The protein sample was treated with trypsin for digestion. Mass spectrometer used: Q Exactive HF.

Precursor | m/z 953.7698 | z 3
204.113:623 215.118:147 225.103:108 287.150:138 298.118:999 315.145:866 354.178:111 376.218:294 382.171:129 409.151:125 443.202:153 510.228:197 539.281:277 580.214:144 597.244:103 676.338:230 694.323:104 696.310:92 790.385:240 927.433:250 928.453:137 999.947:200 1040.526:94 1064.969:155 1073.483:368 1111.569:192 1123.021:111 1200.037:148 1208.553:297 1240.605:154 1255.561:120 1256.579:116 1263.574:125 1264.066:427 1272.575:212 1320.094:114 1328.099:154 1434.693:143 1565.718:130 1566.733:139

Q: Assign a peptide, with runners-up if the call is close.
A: WQEGNVFSC[Carbamidomethyl]SVMH[Carbamidomethyl]EALHNHYTQK (confidence 85%); something else (confidence 15%)

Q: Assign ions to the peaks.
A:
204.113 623 none
215.118 147 none
225.103 108 none
287.150 138 a2+
298.118 999 b2-NH3+
315.145 866 b2+
354.178 111 none
376.218 294 y3+
382.171 129 none
409.151 125 none
443.202 153 none
510.228 197 none
539.281 277 y4+
580.214 144 none
597.244 103 b5-H2O+
676.338 230 y5+
694.323 104 none
696.310 92 b6-H2O+
790.385 240 y6+
927.433 250 y7+
928.453 137 none
999.947 200 y16++
1040.526 94 y8+
1064.969 155 y17-NH3++
1073.483 368 y17++
1111.569 192 y9+
1123.021 111 y18++
1200.037 148 y20-NH3++
1208.553 297 y20++
1240.605 154 y10+
1255.561 120 none
1256.579 116 none
1263.574 125 none
1264.066 427 y21-H2O++
1272.575 212 none
1320.094 114 none
1328.099 154 y22-H2O++
1434.693 143 y11+
1565.718 130 y12+
1566.733 139 y12+ M+1